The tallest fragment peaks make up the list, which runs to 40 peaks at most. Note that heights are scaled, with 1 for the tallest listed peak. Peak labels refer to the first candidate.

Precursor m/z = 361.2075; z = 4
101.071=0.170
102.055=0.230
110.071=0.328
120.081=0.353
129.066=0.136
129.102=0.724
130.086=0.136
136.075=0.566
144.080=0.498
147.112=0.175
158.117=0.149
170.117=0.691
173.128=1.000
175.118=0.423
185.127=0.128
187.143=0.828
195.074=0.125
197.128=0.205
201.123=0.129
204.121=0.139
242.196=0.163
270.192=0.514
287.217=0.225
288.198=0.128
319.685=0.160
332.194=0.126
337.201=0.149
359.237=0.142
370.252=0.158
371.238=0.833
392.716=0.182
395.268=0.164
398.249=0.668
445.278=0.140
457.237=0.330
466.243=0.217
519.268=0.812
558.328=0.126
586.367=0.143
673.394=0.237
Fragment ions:
ion	m/z
y1	175.118
y3	371.238
y5	586.367
y6	673.394
y6^2	337.201
y8^2	466.243
b2	270.192
b3	398.249
y7-H2O^2	392.716
y8-H2O^2	457.237
a2	242.196
a3	370.252
imm. Q	101.071
imm. E	102.055
Peptide matches:
1) RLQIEESSKPVR, 99%
PTMs: none | Molecular formula: C61H108N20O20 | Calculated mass: 1440.8049 Da | Bonds covered: 7 of 11 | Protein match: General transcription factor IIF subunit 2 (GTF2F2, P13984) | Residues: 129-140 | Species: Homo sapiens | Observed mass: 1440.801 Da

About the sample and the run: Species: Homo sapiens. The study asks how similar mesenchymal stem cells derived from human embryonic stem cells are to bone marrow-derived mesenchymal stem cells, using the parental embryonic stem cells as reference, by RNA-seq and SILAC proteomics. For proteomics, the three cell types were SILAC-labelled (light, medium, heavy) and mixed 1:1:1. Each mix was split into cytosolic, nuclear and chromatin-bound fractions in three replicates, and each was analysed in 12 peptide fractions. Conditions of this sample: material: cultured cells; method: SILAC triplex (light, medium, heavy), Q Exactive HCD DDA; mixed cell types: embryonic stem cells, embryonic stem cell-derived MSC, bone marrow-derived MSC; extract: cytosolic protein fraction; fraction: 12. The protease here was trypsin. The method of fragmentation was HCD.